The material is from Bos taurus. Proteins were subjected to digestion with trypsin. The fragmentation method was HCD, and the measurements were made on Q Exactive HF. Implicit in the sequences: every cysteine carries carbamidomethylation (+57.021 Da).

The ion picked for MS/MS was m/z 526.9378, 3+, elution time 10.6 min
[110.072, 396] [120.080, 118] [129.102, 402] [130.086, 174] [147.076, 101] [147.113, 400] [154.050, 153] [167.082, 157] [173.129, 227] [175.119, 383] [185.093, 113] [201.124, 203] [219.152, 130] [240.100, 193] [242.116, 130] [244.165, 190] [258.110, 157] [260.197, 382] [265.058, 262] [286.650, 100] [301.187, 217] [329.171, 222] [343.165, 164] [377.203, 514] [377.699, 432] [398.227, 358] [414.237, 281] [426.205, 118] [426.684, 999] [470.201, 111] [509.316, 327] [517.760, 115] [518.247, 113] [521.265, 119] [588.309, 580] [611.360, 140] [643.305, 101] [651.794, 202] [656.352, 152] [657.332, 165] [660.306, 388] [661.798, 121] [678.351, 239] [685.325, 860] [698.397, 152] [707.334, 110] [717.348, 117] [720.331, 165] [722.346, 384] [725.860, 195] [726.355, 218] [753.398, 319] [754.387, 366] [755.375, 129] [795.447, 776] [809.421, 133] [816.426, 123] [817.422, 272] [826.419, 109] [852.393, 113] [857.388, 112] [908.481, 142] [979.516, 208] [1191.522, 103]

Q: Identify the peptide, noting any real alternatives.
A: KGNYHAVYRDDLK
Certainty: high, 99%
Competing matches: -

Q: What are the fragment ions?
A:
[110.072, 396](Imm-H) [120.080, 118](?) [129.102, 402](y(1)-H2O) [130.086, 174](y(1)-NH3) [147.076, 101](?) [147.113, 400](y(1)) [154.050, 153](?) [167.082, 157](?) [173.129, 227](?) [175.119, 383](?) [185.093, 113](?) [201.124, 203](?) [219.152, 130](?) [240.100, 193](?) [242.116, 130](?) [244.165, 190](?) [258.110, 157](?) [260.197, 382](y(2)) [265.058, 262](?) [286.650, 100](?) [301.187, 217](?) [329.171, 222](?) [343.165, 164](?) [377.203, 514](?) [377.699, 432](?) [398.227, 358](?) [414.237, 281](?) [426.205, 118](?) [426.684, 999](?) [470.201, 111](?) [509.316, 327](?) [517.760, 115](?) [518.247, 113](?) [521.265, 119](precursor-NH3^3) [588.309, 580](?) [611.360, 140](?) [643.305, 101](?) [651.794, 202](b(11)-NH3^2) [656.352, 152](?) [657.332, 165](?) [660.306, 388](b(11)^2) [661.798, 121](?) [678.351, 239](?) [685.325, 860](?) [698.397, 152](?) [707.334, 110](?) [717.348, 117](y(12)-NH3^2) [720.331, 165](?) [722.346, 384](?) [725.860, 195](y(12)^2) [726.355, 218](y(12)^2 M+1) [753.398, 319](?) [754.387, 366](?) [755.375, 129](?) [795.447, 776](?) [809.421, 133](y(6)) [816.426, 123](?) [817.422, 272](?) [826.419, 109](?) [852.393, 113](?) [857.388, 112](?) [908.481, 142](y(7)) [979.516, 208](y(8)) [1191.522, 103](?)

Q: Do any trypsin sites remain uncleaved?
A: It contains 2, located after K1 and R9.

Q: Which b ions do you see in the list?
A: b11.

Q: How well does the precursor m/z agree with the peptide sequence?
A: Error -2.2 ppm vs. calculated m/z 526.9390.